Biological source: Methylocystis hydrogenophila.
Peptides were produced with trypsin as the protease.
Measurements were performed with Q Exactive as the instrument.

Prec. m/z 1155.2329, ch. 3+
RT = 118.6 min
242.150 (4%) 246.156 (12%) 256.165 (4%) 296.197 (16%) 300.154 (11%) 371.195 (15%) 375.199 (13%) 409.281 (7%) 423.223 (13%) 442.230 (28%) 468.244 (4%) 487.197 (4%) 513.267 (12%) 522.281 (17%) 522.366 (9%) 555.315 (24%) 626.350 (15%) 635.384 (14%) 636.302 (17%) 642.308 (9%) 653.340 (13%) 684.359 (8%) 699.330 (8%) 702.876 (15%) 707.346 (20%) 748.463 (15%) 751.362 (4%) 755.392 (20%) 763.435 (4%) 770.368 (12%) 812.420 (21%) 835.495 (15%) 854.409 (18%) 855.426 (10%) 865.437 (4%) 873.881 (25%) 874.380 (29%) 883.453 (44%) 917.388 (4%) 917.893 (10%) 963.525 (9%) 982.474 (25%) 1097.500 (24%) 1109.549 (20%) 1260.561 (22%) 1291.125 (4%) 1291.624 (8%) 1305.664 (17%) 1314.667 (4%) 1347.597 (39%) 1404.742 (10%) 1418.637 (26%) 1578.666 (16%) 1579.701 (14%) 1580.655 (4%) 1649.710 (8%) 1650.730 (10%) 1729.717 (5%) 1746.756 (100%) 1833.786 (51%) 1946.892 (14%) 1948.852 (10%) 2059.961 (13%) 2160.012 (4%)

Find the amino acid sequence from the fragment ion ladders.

Since the precursor at m/z 1155.2329 has charge 3+, its neutral mass is 3462.677 Da.

y ladder from the C-terminus, baseline water + proton = 19.018:
y2 246.156: +227.138 = possibly A + R, or L/I + N, or Q + V (order not shown)
y3 375.199: +129.043 = E
y 707.346: +332.147 = residues left unassigned
y 854.409: +147.063 = F
y 982.474: +128.065 = Q
y 1097.500: +115.026 = D
y 1260.561: +163.061 = Y
y 1347.597: +87.036 = S
y 1418.637: +71.040 = A
y 1578.666: +160.029 = C(+57.02)
y 1649.710: +71.044 = A
y 1746.756: +97.046 = P
y 1833.786: +87.030 = S
y 2059.961: +226.175 = perhaps L/I + L/I
How far from the last y ion to MH+? 1403.72 = residues left unassigned

b ions: N-terminus first, starting mass one proton (1.007):
b 256.165: +255.158 = possibly R + V (order not shown)
b 371.195: +115.030 = D
b 442.230: +71.035 = A
b 555.315: +113.085 = L/I
b 626.350: +71.035 = A
b 755.392: +129.042 = E
b 812.420: +57.028 = G
b 883.453: +71.033 = A
b 1109.549: +226.096 = possibly E + P (order not shown)
b 1305.664: +196.115 = possibly P + V (order not shown)
b 1404.742: +99.078 = V

Together the steps give <gap 255.158>DALAEGA<gap 226.096><gap 196.115>V<gap 226.175>SPAC[Carbamidomethyl]ASYDQF<gap 332.147>E<gap 227.138>, with each open stretch written as its mass. Any L could be I.

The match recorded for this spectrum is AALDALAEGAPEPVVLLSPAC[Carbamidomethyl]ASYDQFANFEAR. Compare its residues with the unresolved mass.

255.158: AAL, 255.158 by calculation
226.096: PE, 226.095 by calculation
196.115: PV, 196.121 by calculation
226.175: LL, 226.168 by calculation
332.147: ANF, 332.148 by calculation
227.138: AR, 227.138 by calculation
Its calculated mass is 3462.677 Da, and the precursor gives 3462.677.

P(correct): 99%
Ions assigned: 246.156 y2, 256.165 b3, 296.197 int PVV, 300.154 int ALD, 371.195 b4, 375.199 y3, 409.281 int PVVL, 423.223 int PEPV, 442.230 b5, 487.197 int PAC[Carbamidomethyl]AS, 522.366 int PVVLL, 555.315 b6, 626.350 b7, 707.346 y6, 755.392 b8, 812.420 b9, 854.409 y7, 865.437 b10-H2O, 873.881 y15(2+), 874.380 y15(2+) M+1, 883.453 b10, 917.388 y16(2+), 982.474 y8, 1097.500 y9, 1109.549 b12, 1260.561 y10, 1291.125 y23(2+), 1291.624 y23(2+) M+1, 1305.664 b14, 1347.597 y11, 1404.742 b15, 1418.637 y12, 1578.666 y13, 1649.710 y14, 1729.717 y15-NH3, 1746.756 y15, 1833.786 y16, 1946.892 y17, 2059.961 y18